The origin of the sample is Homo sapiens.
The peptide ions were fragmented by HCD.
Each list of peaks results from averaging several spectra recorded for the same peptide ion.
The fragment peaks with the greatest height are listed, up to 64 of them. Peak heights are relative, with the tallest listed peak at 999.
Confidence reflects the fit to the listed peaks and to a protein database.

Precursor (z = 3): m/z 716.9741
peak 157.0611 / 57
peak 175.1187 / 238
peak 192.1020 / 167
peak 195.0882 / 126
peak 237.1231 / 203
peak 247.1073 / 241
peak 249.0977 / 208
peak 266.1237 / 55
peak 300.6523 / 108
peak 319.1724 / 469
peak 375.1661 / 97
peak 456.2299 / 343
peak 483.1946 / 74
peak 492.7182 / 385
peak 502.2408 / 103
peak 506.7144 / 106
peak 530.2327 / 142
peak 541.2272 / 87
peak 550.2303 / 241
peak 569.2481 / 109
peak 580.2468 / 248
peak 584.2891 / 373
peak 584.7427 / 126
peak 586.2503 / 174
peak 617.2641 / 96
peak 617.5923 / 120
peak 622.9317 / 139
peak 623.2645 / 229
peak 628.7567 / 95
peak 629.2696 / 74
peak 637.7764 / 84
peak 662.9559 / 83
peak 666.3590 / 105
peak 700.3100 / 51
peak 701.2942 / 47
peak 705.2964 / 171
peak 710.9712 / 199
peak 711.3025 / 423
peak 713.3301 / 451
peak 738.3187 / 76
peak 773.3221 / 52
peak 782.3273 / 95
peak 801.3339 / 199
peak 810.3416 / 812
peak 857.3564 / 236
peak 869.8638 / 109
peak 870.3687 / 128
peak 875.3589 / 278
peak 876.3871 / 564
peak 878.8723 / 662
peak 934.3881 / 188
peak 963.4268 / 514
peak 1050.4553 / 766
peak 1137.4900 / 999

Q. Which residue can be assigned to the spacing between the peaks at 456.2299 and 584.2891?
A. The separation is 128.0592, consistent with glutamine (Q) at residue mass 128.0586.

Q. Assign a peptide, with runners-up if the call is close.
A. {"YTQHGSGSGHSSSYEQHGSR": "very strong, 99%"}

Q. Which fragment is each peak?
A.
175.1187  y1+
195.0882  HG internal
237.1231  a2+
247.1073  b2-H2O+
266.1237  QH internal
319.1724  y3+
375.1661  b3-H2O+
456.2299  y4+
502.2408  a4+
506.7144  b10++
530.2327  b4+
541.2272  b11-H2O++
550.2303  b11++
569.2481  y10++
584.2891  y5+
584.7427  b12-H2O++
586.2503  y17+++
629.2696  y11-NH3++
637.7764  y11++
701.2942  y13-NH3++
710.9712  parent-H2O+++
711.3025  parent-NH3+++
713.3301  y6+
738.3187  y14++
773.3221  y15-NH3++
810.3416  y16++
857.3564  b9-H2O+
869.8638  y17-H2O++
870.3687  y17-H2O++ isotope
875.3589  b9+
876.3871  y7+
878.8723  y17++
934.3881  y18-NH3++
963.4268  y8+
1050.4553  y9+
1137.4900  y10+